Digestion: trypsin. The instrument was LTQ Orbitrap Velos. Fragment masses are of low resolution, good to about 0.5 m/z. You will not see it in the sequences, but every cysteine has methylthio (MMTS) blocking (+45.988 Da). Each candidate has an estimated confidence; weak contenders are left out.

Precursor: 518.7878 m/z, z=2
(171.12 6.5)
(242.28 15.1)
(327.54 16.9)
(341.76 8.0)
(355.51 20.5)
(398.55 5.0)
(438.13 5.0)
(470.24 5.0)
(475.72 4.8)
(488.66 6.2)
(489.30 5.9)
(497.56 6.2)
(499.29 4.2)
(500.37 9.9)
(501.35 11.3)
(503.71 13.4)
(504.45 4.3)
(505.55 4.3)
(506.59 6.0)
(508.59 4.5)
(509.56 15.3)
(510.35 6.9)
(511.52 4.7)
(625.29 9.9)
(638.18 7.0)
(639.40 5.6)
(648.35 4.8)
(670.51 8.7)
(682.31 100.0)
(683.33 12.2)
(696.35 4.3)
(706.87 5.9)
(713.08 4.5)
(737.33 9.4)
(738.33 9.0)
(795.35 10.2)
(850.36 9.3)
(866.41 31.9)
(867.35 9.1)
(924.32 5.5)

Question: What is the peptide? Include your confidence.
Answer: VAALPDEPPK
Estimated probability: 99%

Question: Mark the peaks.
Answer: b2 (171.12); b3 (242.28); y6++ (341.76); b4 (355.51); y4 (470.24); parent-H2O++ (509.56); y6 (682.31); y6 iso1 (683.33); b7 (696.35); y7 (795.35); y8 (866.41); y8 iso1 (867.35)

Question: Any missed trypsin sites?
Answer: There are none.

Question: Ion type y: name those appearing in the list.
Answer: y4, y6, y7 and y8.